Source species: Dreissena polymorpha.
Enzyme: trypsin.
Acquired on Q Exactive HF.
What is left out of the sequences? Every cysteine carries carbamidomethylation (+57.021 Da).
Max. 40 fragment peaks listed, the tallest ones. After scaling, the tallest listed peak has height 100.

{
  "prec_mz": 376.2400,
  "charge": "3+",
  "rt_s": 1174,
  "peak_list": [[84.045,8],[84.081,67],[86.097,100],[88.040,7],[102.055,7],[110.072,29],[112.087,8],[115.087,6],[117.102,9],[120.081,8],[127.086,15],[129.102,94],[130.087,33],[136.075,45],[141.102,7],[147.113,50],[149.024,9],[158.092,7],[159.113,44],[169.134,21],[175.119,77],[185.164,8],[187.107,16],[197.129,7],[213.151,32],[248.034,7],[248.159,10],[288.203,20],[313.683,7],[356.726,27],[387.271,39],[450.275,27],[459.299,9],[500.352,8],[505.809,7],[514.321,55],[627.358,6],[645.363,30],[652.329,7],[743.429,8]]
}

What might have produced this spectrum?
VKRNELVIR
How sure: 99%

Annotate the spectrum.
m/z 175.119: y_1
m/z 288.203: y_2
m/z 387.271: y_3
m/z 500.352: y_4
m/z 450.275: y_7^2
m/z 514.321: y_8^2
m/z 627.358: b_5
m/z 158.092: y_1-NH3
m/z 505.809: y_8-NH3^2
m/z 84.045: imm E-H2O
m/z 84.081: imm K-NH3
m/z 86.097: imm L/I
m/z 102.055: imm E
m/z 112.087: imm R-NH3

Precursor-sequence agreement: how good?
From the calculated m/z, 376.2400, an error of 0.0 ppm follows.

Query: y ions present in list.
y1, y2, y3, y4, y7 and y8.

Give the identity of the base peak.
Identity of m/z 86.097: imm L/I - the immonium ion of leucine or isoleucine.

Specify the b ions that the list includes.
b5.